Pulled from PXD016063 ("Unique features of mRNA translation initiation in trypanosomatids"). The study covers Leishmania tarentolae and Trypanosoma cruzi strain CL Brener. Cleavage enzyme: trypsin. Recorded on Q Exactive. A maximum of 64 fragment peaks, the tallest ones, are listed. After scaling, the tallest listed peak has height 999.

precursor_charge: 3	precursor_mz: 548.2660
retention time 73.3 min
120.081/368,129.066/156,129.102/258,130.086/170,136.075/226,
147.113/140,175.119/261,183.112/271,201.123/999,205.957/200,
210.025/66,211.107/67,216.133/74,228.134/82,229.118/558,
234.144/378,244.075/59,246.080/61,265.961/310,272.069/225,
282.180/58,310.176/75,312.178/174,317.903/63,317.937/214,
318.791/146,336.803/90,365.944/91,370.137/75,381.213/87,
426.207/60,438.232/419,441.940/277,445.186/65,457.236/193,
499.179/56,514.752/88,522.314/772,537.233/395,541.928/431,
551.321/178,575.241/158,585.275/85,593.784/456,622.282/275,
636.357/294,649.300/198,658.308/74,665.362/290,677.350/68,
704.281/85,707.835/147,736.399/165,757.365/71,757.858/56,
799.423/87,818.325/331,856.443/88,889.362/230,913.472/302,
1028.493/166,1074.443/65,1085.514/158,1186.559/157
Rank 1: EVVETGDGGYNPLHR - 99%
Elemental formula: C70H107N21O25
Theoretical neutral mass: 1641.7747 Da
Mass error: +0.9 ppm
Peaks accounted for:
136.08: Y immonium
175.12: y1
201.12: a2
211.11: b2-H2O
229.12: b2
310.18: b3-H2O
312.18: y2
457.24: b4
514.75: y9 2+
522.31: y4
585.28: y11-NH3 2+
593.78: y11 2+
636.36: y5
649.30: y12-H2O 2+
658.31: y12 2+
707.84: y13 2+
757.37: y14 2+
799.42: y6
856.44: y7
913.47: y8
1028.49: y9
1085.51: y10
1186.56: y11
Looks chimeric with: QC[+57.0215]FRENAANIGFSK [z=3] - y1 147.11, y2 234.14, y3 381.21, y4 438.23, y5 551.32, y6 665.36, y7 736.40